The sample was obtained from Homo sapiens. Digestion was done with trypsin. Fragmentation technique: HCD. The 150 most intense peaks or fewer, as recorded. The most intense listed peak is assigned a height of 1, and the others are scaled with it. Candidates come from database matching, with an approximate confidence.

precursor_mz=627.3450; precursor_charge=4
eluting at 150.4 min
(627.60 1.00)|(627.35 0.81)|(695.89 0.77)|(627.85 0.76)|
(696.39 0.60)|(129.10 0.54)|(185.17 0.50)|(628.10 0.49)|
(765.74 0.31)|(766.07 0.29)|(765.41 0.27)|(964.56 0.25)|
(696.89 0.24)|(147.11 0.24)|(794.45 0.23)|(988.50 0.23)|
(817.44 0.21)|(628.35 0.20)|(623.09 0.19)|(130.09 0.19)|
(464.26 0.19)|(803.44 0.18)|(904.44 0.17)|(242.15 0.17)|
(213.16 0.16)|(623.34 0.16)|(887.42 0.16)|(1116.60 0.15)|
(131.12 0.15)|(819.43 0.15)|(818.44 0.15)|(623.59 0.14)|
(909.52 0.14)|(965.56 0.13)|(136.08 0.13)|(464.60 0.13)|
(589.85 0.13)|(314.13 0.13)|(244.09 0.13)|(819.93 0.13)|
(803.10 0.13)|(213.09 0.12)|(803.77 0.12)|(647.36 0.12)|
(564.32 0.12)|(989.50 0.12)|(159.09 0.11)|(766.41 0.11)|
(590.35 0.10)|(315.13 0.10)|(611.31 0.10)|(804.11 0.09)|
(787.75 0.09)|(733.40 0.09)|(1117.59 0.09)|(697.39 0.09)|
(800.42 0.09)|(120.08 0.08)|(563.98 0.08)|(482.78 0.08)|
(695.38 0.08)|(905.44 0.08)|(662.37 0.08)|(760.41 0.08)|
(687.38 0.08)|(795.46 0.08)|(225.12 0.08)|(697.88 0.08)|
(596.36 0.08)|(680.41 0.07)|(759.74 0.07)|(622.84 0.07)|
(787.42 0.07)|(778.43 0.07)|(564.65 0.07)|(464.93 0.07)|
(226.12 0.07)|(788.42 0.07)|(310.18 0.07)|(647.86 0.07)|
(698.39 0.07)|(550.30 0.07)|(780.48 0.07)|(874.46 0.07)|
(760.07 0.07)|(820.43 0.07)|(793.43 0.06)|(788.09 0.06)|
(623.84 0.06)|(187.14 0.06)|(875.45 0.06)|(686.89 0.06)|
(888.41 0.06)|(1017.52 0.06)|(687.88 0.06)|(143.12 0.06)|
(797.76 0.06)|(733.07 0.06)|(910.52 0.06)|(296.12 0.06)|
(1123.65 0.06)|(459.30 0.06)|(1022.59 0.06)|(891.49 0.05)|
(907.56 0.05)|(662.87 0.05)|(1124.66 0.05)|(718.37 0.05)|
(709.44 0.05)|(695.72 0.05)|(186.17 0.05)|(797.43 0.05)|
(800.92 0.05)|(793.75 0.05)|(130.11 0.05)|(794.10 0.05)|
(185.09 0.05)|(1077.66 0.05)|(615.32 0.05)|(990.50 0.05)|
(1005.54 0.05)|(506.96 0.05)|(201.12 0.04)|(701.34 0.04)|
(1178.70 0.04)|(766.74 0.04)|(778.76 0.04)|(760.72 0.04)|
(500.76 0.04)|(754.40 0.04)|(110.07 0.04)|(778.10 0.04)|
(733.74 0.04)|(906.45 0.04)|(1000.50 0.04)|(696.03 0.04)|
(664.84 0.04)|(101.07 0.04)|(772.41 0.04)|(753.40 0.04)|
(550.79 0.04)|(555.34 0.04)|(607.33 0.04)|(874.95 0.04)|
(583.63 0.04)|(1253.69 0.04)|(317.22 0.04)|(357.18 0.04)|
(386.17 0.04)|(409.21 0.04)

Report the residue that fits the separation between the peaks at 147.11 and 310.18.
A residue mass of 163.06, that of tyrosine (Y), matches the observed gap of 163.07.

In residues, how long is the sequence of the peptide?
21 residues.

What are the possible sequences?
VLWRFDGNKPDTLGLNTRLYK
Estimated probability: 99%

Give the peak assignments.
627.60 (p⁴⁺ 13C) | 627.35 (p⁴⁺) | 695.89 (y12²⁺) | 627.85 (p⁴⁺ 13C2) | 696.39 (y12²⁺ 13C) | 129.10 (y1-H2O) | 185.17 (a2) | 628.10 (p⁴⁺ 13C3) | 765.74 (y19³⁺ 13C) | 766.07 (y19³⁺ 13C2) | 765.41 (y19³⁺) | 964.56 (y8) | 696.89 (y12²⁺ 13C2) | 147.11 (y1) | 794.45 (y6) | 988.50 (b8) | 817.44 (b6) | 623.09 (p-NH3⁴⁺) | 130.09 (y1-NH3) | 464.26 (y12³⁺) | 803.44 (y20³⁺ 13C) | 213.16 (b2) | 623.34 (p-NH3⁴⁺ 13C) | 1116.60 (b9) | 818.44 (b6 13C) | 623.59 (p-NH3⁴⁺ 13C2) | 965.56 (y8 13C) | 136.08 (imm(Y)) | 464.60 (y12³⁺ 13C) | 589.85 (y10²⁺) | 314.13 (int PDT) | 803.10 (y20³⁺) | 213.09 (int PD) | 803.77 (y20³⁺ 13C2) | 647.36 (y11²⁺) | 564.32 (y15³⁺ 13C) | 989.50 (b8 13C) | 159.09 (imm(W)) | 766.41 (y19³⁺ 13C3) | 590.35 (y10²⁺ 13C) | 804.11 (y20³⁺ 13C3) | 787.75 (b20³⁺ 13C) | 733.40 (b19³⁺ 13C) | 697.39 (y12²⁺ 13C3) | 800.42 (b14²⁺) | 120.08 (imm(F)) | 563.98 (y15³⁺) | 482.78 (y8²⁺) | 695.38 (b18³⁺) | 687.38 (y12-NH3²⁺) | 795.46 (y6 13C) | 680.41 (y5) | 622.84 (p-H2O⁴⁺) | 787.42 (b20³⁺) | 564.65 (y15³⁺ 13C2) | 464.93 (y12³⁺ 13C2) | 788.42 (b20³⁺ 13C3) | 310.18 (y2) | 647.86 (y11²⁺ 13C) | 550.30 (b9-NH3²⁺) | 874.46 (b7) | 788.09 (b20³⁺ 13C2) | 623.84 (p-NH3⁴⁺ 13C3) | 686.89 (y12-H2O²⁺) | 687.88 (y12-NH3²⁺ 13C) | 733.07 (b19³⁺) | 296.12 (int PDT-H2O) | 695.72 (b18³⁺ 13C) | 186.17 (a2 13C) | 130.11 (y1-H2O 13C) | 185.09 (int PD-CO) | 990.50 (b8 13C2) | 506.96 (y13³⁺) | 1178.70 (y10) | 733.74 (b19³⁺ 13C2) | 664.84 (b11²⁺) | 555.34 (b4) | 607.33 (b10²⁺) | 1253.69 (p²⁺)
Further peaks fit a co-eluting peptide: LQDQAAETIEALHAAGLK, 3+, precursor 627.00. Ions: 242.15 (b2) | 317.22 (y3) | 357.18 (b3) | 459.30 (y5) | 596.36 (y6) | 709.44 (y7) | 909.52 (y9) | 1123.65 (y11)